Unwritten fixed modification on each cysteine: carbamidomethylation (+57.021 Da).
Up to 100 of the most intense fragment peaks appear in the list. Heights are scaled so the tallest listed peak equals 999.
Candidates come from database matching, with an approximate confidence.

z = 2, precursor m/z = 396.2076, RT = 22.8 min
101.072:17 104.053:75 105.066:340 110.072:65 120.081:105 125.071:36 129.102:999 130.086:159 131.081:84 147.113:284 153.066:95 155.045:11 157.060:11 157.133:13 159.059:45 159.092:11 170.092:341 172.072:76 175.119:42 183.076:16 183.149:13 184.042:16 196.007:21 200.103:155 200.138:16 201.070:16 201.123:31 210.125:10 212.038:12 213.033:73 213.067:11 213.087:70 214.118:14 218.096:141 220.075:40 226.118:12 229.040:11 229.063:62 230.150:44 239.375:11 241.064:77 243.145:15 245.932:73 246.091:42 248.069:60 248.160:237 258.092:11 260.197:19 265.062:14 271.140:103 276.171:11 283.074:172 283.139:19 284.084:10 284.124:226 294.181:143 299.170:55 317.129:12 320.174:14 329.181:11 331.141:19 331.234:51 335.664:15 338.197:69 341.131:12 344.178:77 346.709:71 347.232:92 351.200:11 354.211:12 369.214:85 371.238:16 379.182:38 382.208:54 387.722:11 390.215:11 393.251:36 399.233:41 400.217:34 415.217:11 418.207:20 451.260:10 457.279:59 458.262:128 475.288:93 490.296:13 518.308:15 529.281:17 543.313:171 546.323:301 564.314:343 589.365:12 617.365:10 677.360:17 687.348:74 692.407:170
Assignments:
147.113	y1
248.160	y2
347.232	y3
475.288	y4
546.323	y5
677.360	y6
246.091	b2
317.129	b3
129.102	y1-18
130.086	y1-17
230.150	y2-18
457.279	y4-18
458.262	y4-17
229.063	b2-17
218.096	a2
299.170	internal-AQV
329.181	internal-QVT
331.141	internal-MAQ
400.217	internal-AQVT
101.072	immonium Q
104.053	immonium M
Ranked matches:
  NMAQVTK [confident, 99%]
PTMs: none
Chemical formula: C32H58N10O11S
Share of listed intensity explained: 40%
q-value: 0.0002
Protein match: Charged multivesicular body protein 1a (CHMP1A, Q9HD42)
Organism: Homo sapiens
Probably mixed in: VKGNVFK/2 at m/z 396.24, with y2 294.181, y3 393.251, b4 399.233, y5 564.314, y6 692.407

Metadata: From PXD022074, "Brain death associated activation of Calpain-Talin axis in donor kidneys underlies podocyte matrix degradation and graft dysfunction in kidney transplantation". Sample from Homo sapiens. Recorded for this sample: run type: fraction series; material: kidney cortex biopsy, pooled; fraction: gel slice 19. Digestion of the proteins employed trypsin. Instrument of acquisition: Q Exactive HF.